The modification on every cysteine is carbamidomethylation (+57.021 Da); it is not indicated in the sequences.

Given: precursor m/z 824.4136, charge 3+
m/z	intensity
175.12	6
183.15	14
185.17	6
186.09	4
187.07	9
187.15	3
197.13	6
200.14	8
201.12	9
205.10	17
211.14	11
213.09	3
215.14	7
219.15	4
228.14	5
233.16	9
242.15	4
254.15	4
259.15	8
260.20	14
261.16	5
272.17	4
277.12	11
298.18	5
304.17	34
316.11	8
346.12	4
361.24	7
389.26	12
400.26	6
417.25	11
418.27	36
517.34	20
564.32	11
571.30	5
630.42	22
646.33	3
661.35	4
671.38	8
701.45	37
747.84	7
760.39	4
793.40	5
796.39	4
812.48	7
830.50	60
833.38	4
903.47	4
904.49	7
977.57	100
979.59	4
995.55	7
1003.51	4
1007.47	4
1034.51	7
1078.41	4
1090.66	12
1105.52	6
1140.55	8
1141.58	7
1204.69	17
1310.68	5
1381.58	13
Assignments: 260.20 (y2); 361.24 (y3); 418.27 (y4); 517.34 (y5); 630.42 (y6); 701.45 (y7); 830.50 (y8); 977.57 (y9); 1090.66 (y10); 1204.69 (y11); 205.10 (b2); 304.17 (b3); 417.25 (b4); 564.32 (b5); 1381.58 (b12); 400.26 (y4-H2O); 201.12 (y4-NH3 2+); 812.48 (y8-H2O); 389.26 (a4); 186.09 (int AN); 187.15 (int TL-CO); 197.13 (int TL-H2O); 200.14 (int NL-CO); 215.14 (int TL); 228.14 (int NL); 233.16 (int LF-CO); 261.16 (int LF); 277.12 (int FE); 346.12 (int CAN)
What it could be: {"FGVLFNDDQCANLFEALVGTLK": "99%"}
PTMs: only the fixed ones | Chemical formula: C112H171N27O34S | Mass error: -0.5 ppm | Matched intensity: 72% | Bonds covered: 14 of 21 | Observed mass: 2470.219 Da

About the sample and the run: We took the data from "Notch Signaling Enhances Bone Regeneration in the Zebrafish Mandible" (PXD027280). Species: Danio rerio. Experimental condition: material: regenerating mandible tissue. Digested with trypsin. Instrument for these spectra: Q Exactive HF. Fragment m/z values are singly charged equivalents where a charge could be assigned, and as recorded otherwise.